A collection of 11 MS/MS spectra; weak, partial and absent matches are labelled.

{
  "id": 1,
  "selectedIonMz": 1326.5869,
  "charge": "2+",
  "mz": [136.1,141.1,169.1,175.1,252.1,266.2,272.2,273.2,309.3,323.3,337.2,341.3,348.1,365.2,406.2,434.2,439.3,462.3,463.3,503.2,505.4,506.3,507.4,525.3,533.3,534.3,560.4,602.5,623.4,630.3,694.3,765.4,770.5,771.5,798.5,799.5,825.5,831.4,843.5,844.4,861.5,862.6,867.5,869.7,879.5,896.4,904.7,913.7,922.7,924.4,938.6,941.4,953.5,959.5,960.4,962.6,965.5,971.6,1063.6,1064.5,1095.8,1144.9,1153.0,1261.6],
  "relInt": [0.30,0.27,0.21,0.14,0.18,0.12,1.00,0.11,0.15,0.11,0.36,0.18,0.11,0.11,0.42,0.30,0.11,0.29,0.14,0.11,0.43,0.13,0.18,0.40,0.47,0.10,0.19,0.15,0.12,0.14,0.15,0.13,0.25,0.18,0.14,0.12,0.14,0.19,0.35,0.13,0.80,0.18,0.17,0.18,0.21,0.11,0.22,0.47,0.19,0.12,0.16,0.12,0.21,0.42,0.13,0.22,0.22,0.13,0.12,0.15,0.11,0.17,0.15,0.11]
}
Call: APPGPLPPAAS[Phospho]PGPPAAS[Phospho]PPAAPSS[Phospho]PR
Confidence: probable, 95%
Bonds covered: 12 of 26 | From protein: Potassium/sodium hyperpolarization-activated cyclic nucleotide-gated channel 2 (Hcn2, O88703) | Protein positions: 733-759 | Organism: Mus musculus | Neutral mass: 2651.159 Da
Peaks accounted for:
mz,ion
141.1,a2
169.1,b2
175.1,y1
266.2,b3
272.2,y2
439.3,y3
505.4,a6
525.3,y5-H3PO4
533.3,b6
534.3,b6 isotope
623.4,y5
630.3,b7
694.3,y6
765.4,y7
770.5,a9
798.5,b9
843.5,y17-H3PO4^2
861.5,y9-H3PO4
862.6,y9-H3PO4 isotope
938.6,b11-H3PO4
941.4,y9-H2O
959.5,y9
960.4,y9 isotope

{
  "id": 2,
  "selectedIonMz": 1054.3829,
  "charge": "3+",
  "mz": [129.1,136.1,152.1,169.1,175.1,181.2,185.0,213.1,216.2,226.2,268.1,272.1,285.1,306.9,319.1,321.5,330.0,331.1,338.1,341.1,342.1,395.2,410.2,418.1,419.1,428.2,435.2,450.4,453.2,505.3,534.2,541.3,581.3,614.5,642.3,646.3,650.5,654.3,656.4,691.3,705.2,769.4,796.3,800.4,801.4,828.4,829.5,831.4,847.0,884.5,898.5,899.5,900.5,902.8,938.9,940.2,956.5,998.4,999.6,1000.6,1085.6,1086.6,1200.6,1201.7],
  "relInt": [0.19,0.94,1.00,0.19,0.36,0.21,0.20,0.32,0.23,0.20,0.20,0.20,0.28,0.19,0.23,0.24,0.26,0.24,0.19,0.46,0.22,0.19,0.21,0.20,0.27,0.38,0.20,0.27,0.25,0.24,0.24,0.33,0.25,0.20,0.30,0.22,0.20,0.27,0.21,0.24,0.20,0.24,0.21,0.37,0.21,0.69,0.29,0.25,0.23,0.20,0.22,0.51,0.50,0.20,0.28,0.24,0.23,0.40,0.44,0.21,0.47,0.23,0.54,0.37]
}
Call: no reliable match
Neutral mass: 3160.127 Da

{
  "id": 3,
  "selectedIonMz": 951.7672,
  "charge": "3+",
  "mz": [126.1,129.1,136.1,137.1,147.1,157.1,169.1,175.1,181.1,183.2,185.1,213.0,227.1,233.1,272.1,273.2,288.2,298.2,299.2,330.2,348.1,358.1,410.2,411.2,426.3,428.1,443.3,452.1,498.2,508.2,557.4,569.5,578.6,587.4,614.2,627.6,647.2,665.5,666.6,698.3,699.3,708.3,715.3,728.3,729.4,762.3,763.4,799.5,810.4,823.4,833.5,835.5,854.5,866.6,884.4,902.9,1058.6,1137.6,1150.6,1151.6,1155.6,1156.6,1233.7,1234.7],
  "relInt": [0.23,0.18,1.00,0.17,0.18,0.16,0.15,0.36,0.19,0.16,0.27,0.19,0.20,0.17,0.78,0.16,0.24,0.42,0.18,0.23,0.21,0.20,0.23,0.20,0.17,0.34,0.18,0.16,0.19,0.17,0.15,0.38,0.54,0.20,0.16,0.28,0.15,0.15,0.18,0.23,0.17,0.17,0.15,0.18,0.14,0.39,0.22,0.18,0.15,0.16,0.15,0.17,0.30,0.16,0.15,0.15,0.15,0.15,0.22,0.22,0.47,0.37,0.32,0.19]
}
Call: SPLLSASHSGNVT[Phospho]PTAPPYLQESS[Phospho]PR
Confidence: uncertain, 40%
Alternative assignments: SPLLSASHS[Phospho]GNVTPTAPPYLQESS[Phospho]PR (outside chance, 15%); SPLLSAS[Phospho]HSGNVTPTAPPYLQESS[Phospho]PR (outside chance, 15%); SPLLSASHSGNVT[Phospho]PTAPPYLQES[Phospho]SPR (outside chance, 10%)
These differ only in where the modification sits.
Neutral mass: 2852.280 Da
Peaks accounted for (best match):
mz,ion
136.1,imm(Y)
157.1,a2 or y1-H2O
175.1,y1
185.1,b2
272.1,y2
298.2,b3
498.2,b5
508.2,y4-H2O
578.6,y10-H3PO4^2 or y9^2
666.6,b13^2
715.3,b14^2
762.3,y13^2 or y20^3
1058.6,y9-H3PO4
1150.6,b12
1155.6,y10-H3PO4 or b22-H2O^2
1233.7,b13-H3PO4
1234.7,b13-H3PO4 isotope

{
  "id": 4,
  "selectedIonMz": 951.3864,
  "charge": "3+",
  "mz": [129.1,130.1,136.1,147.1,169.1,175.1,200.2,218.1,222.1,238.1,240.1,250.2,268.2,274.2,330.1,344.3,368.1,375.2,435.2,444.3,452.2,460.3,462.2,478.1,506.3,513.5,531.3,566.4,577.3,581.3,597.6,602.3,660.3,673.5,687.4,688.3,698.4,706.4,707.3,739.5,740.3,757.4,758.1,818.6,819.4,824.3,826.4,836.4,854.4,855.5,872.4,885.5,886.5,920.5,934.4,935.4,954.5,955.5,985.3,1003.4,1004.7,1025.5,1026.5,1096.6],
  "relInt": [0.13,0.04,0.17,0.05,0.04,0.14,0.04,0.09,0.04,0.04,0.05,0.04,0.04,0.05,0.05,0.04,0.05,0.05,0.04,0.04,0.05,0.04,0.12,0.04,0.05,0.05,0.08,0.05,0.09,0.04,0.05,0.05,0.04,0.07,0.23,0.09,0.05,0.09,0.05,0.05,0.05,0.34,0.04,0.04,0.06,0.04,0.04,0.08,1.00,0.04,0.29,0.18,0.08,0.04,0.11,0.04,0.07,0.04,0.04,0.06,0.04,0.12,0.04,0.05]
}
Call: unidentified
Neutral mass: 2851.137 Da

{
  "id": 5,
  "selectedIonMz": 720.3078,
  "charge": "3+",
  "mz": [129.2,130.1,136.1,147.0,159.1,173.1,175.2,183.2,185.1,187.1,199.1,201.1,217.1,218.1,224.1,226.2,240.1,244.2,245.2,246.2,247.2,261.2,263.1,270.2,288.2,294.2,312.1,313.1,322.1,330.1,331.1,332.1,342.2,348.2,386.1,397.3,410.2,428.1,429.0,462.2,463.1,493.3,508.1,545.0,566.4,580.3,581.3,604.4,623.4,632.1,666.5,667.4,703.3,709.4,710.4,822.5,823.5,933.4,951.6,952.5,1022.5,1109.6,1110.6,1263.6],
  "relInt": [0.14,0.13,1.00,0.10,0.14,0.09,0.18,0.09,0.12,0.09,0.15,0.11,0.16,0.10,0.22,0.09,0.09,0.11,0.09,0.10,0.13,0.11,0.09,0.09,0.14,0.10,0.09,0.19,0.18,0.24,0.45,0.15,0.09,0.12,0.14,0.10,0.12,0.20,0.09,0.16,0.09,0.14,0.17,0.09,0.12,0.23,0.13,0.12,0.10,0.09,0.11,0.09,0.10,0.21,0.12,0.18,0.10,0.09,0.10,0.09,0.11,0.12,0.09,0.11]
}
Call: DTNMIPGS[Phospho]PGSAELESGFNR
Confidence: secure, 98%
Bonds covered: 12 of 19 | From protein: Voltage-gated inwardly rectifying potassium channel KCNH2 (Kcnh2, O35219) | Protein positions: 866-885 | Organism: Mus musculus | Neutral mass: 2157.902 Da
Peaks accounted for:
mz,ion
175.2,y1
199.1,b2-H2O
217.1,b2
247.2,y4^2
313.1,b3-H2O
331.1,b3
462.2,b4
493.3,y4
580.3,y5
709.4,y6
710.4,y6 isotope
822.5,y7
823.5,y7 isotope
933.4,y8-H2O
951.6,y8
1022.5,y9
1109.6,y10
1110.6,y10 isotope
1263.6,y12

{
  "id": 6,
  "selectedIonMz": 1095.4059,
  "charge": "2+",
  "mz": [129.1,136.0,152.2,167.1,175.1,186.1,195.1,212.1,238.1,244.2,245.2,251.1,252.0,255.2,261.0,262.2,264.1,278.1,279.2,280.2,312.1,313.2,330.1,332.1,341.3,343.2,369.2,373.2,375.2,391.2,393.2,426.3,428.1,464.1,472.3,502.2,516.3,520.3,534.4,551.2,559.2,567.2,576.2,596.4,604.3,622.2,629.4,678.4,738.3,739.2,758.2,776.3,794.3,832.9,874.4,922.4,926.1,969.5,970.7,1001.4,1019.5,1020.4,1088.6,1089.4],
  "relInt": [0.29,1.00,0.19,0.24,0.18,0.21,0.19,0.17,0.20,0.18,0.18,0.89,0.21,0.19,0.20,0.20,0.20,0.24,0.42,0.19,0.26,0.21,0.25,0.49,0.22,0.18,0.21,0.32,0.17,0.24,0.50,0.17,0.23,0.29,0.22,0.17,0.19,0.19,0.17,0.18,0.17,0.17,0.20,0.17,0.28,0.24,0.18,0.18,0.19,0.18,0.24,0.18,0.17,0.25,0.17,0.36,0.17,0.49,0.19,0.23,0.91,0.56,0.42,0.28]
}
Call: unassigned
Neutral mass: 2188.797 Da

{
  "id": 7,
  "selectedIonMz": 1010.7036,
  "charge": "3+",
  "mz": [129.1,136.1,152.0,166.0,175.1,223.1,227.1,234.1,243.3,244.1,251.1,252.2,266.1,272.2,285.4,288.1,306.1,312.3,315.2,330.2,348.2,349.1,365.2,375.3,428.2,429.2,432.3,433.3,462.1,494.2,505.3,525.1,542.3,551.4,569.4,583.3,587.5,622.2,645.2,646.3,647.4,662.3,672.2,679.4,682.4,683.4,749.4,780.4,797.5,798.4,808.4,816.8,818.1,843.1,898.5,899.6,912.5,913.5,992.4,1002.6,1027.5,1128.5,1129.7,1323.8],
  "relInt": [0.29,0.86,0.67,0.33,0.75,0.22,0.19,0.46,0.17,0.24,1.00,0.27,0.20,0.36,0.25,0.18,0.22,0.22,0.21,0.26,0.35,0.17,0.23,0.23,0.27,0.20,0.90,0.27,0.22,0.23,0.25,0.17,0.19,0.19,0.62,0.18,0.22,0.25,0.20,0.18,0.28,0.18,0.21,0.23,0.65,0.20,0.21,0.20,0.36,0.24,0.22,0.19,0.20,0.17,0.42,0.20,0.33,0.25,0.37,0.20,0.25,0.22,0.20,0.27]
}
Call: no confident match
Neutral mass: 3029.089 Da

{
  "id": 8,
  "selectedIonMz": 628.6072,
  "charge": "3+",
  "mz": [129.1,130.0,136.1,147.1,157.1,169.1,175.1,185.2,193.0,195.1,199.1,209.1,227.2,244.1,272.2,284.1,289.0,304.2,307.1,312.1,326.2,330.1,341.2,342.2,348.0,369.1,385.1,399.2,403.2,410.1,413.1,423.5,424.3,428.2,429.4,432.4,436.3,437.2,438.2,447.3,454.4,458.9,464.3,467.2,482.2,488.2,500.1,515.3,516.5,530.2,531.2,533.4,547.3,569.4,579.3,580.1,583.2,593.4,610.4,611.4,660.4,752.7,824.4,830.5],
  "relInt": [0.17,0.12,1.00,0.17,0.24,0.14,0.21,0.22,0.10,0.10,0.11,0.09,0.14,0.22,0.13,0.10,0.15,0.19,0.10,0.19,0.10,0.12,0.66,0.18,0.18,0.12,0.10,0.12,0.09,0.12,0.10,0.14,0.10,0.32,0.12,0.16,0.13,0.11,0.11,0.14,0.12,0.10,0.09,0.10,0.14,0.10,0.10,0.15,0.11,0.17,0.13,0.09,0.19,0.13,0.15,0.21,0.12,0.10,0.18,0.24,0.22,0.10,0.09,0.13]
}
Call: S[Phospho]PSDLS[Phospho]PESPVLSSPPK
Confidence: outside chance, 25%
Alternative assignments: SPS[Phospho]DLS[Phospho]PESPVLSSPPK (outside chance, 25%); SPSDLS[Phospho]PES[Phospho]PVLSSPPK (outside chance, 15%); S[Phospho]PSDLSPES[Phospho]PVLSSPPK (outside chance, 15%)
These differ only in where the modification sits.
From protein: Stathmin-3 (Stmn3, O70166) | Protein positions: 60-76 | Organism: Mus musculus | Neutral mass: 1882.800 Da
Peaks accounted for (best match):
mz,ion
129.1,y1-H2O
147.1,y1
244.1,y2
341.2,y3
369.1,b4-H3PO4
428.2,y4
429.4,y4 isotope
438.2,b8-H3PO4^2
467.2,b4
482.2,b5-H3PO4 or b9-H3PO4^2
515.3,y5
530.2,b10-H3PO4^2
569.4,y11^2
579.3,b10^2
610.4,y6-H2O
824.4,y8

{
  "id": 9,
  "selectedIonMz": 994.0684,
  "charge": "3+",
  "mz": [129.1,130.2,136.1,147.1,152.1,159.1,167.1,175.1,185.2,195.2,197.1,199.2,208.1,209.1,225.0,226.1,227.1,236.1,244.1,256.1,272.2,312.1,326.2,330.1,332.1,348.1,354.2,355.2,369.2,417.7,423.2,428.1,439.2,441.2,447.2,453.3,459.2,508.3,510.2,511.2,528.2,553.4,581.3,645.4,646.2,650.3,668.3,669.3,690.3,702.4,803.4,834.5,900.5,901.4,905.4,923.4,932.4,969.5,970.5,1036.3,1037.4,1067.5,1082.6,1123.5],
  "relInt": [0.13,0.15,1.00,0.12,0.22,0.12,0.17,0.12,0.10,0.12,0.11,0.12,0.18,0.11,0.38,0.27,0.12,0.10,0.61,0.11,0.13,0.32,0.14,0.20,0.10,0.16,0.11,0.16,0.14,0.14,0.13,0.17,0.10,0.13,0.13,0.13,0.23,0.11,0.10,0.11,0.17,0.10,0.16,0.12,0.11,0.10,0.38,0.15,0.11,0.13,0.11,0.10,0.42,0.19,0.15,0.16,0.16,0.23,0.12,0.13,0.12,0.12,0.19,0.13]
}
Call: SHSESASPSALSS[Phospho]S[Phospho]PNNLS[Phospho]PTGWSQPK
Confidence: uncertain, 45%
Alternative assignments: SHSESAS[Phospho]PSALSS[Phospho]SPNNLS[Phospho]PTGWSQPK (outside chance, 35%); SHSESASPSALS[Phospho]S[Phospho]SPNNLS[Phospho]PTGWSQPK (outside chance, 10%); SHSESASPS[Phospho]ALSS[Phospho]SPNNLS[Phospho]PTGWSQPK (outside chance, 5%)
These differ only in where the modification sits.
From protein: RAF proto-oncogene serine/threonine-protein kinase (Raf1, Q99N57) | Protein positions: 283-309 | Organism: Mus musculus | Neutral mass: 2979.183 Da
Peaks accounted for (best match):
mz,ion
129.1,y1-H2O
147.1,y1
159.1,imm(W)
197.1,a2
225.0,b2
244.1,y2
312.1,b3
354.2,y3-H2O
355.2,y3-NH3
441.2,b4
459.2,y4
510.2,b5-H2O
528.2,b5
581.3,b6-H2O
645.4,y5
668.3,b7-H2O
669.3,b7-H2O isotope
702.4,y6
803.4,y7
900.5,y8
901.4,y8 isotope
923.4,b10-H2O
969.5,y9-H3PO4
970.5,y9-H3PO4 isotope
1067.5,y9
1082.6,y10-H3PO4
1123.5,b12-H2O

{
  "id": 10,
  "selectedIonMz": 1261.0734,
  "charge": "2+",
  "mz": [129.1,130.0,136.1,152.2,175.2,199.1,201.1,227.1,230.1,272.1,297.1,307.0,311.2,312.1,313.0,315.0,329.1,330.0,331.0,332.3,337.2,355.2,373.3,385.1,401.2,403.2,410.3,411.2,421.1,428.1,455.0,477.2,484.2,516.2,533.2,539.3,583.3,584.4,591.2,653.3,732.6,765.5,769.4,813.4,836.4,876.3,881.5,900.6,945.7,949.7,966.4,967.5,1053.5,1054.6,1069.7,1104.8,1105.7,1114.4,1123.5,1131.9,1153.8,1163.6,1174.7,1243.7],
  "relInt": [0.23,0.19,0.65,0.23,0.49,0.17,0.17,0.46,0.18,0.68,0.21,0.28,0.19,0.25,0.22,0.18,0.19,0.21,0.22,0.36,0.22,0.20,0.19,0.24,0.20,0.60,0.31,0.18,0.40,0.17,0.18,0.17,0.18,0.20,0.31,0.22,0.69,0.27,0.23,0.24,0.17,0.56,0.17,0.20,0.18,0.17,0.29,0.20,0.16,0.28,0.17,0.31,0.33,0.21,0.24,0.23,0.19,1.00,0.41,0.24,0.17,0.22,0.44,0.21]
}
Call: VQSLEGEKLS[Phospho]PKS[Phospho]DIS[Phospho]PLTPR
Confidence: probable, 85%
Bonds covered: 7 of 20 | From protein: Microtubule-associated protein 1B (Map1b, P14873) | Protein positions: 1766-1786 | Organism: Mus musculus | Neutral mass: 2520.132 Da
Peaks accounted for:
mz,ion
175.2,y1
272.1,y2
297.1,b3-H2O
315.0,b3
355.2,y3-H2O
373.3,y3
410.3,b4-H2O
428.1,b4
539.3,b5-H2O
583.3,y5
584.4,y5 isotope
765.5,y7-H3PO4
769.4,y12^2
966.4,b9-H2O
967.5,b9-NH3
1053.5,b10-H3PO4
1054.6,b10-H3PO4 isotope

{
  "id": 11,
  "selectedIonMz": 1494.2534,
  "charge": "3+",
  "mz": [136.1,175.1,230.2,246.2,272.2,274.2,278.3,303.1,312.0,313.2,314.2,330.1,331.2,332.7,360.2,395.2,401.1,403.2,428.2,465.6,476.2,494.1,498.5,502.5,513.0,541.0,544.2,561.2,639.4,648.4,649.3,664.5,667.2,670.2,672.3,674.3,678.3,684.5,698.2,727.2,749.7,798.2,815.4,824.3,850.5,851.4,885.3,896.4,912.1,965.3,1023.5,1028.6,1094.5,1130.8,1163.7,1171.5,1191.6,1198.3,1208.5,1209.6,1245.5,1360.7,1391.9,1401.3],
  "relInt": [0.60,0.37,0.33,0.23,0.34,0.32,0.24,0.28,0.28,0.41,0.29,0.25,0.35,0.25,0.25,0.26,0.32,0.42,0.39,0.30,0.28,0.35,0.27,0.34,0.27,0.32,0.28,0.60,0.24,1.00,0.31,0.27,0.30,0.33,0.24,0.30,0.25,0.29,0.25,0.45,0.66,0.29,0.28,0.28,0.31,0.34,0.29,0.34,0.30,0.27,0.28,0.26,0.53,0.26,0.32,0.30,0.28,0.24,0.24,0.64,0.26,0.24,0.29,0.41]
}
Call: no reliable match
Neutral mass: 4479.738 Da

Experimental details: The biological source of the sample is Mus musculus. Mass spectrometer used: Orbitrap Fusion Lumos. MS2 resolution: low (0.5 m/z tolerance).